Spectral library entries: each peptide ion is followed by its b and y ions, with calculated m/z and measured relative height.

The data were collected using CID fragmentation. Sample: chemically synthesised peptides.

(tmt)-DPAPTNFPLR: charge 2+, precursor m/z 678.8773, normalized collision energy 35
345.197 <50.0> <b1>
385.256 <3.0> <y3>
422.737 <1.0> <y7^2>
442.250 <2.0> <b2>
513.287 <11.0> <b3>
532.324 <3.0> <y4>
646.367 <3.0> <y5>
711.387 <2.0> <b5>
825.430 <8.0> <b6>
844.468 <13.0> <y7>
915.505 <2.0> <y8>
972.499 <13.0> <b7>
1012.557 <100.0> <y9>
1182.636 <5.0> <b9>

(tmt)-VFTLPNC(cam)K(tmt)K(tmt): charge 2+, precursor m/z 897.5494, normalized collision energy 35
329.239 <13.0> <b1>
376.276 <4.0> <y1>
476.307 <11.0> <b2>
552.834 <14.0> <y5^2>
577.355 <34.0> <b3>
609.376 <5.0> <y6^2>
659.899 <7.0> <y7^2>
690.439 <42.0> <b4>
709.915 <5.0> <b8^2>
733.534 <19.0> <y2>
787.492 <2.0> <b5>
1007.607 <1.0> <y4>
1061.565 <2.0> <b7>
1104.660 <100.0> <y5>
1217.744 <16.0> <y6>
1318.792 <19.0> <y7>
1418.823 <4.0> <b8>
1465.860 <27.0> <y8>

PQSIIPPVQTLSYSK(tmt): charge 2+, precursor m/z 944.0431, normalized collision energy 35
313.151 <4.0> <b3>
376.276 <3.0> <y1>
426.235 <9.0> <b4>
463.308 <2.0> <y2>
539.319 <16.0> <b5>
626.371 <2.0> <y3>
636.372 <2.0> <b6>
674.887 <42.0> <y10^2>
713.403 <3.0> <y4>
731.429 <2.0> <y11^2>
787.971 <4.0> <y12^2>
826.487 <2.0> <y5>
831.487 <1.0> <y13^2>
832.493 <3.0> <b8>
927.535 <6.0> <y6>
960.551 <1.0> <b9>
1055.593 <4.0> <y7>
1174.683 <1.0> <b11>
1251.715 <4.0> <y9>
1348.767 <100.0> <y10>
1461.851 <6.0> <y11>
1661.968 <1.0> <y13>

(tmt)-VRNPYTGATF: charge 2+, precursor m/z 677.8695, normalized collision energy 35
267.134 <13.0> <y2>
329.239 <4.0> <b1>
430.253 <8.0> <b5^2>
480.777 <10.0> <b6^2>
485.340 <6.0> <b2>
496.240 <2.0> <y5>
509.288 <25.0> <b7^2>
513.754 <3.0> <y9^2>
544.806 <64.0> <b8^2>
595.330 <100.0> <b9^2>
599.383 <17.0> <b3>
659.304 <6.0> <y6>
756.356 <10.0> <y7>
859.499 <12.0> <b5>
870.399 <1.0> <y8>
960.546 <7.0> <b6>
1017.568 <7.0> <b7>
1026.500 <7.0> <y9>
1088.605 <25.0> <b8>
1189.653 <3.0> <b9>

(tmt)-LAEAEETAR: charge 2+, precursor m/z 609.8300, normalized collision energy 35
175.119 <10.0> <y1>
246.156 <5.0> <y2>
303.148 <4.0> <y5^2>
343.254 <42.0> <b1>
347.204 <58.0> <y3>
414.291 <24.0> <b2>
476.246 <78.0> <y4>
543.334 <80.0> <b3>
605.289 <1.0> <y5>
614.371 <22.0> <b4>
676.326 <71.0> <y6>
743.414 <100.0> <b5>
805.369 <28.0> <y7>
872.456 <100.0> <b6>
876.406 <98.0> <y8>
973.504 <29.0> <b7>
1044.541 <30.0> <b8>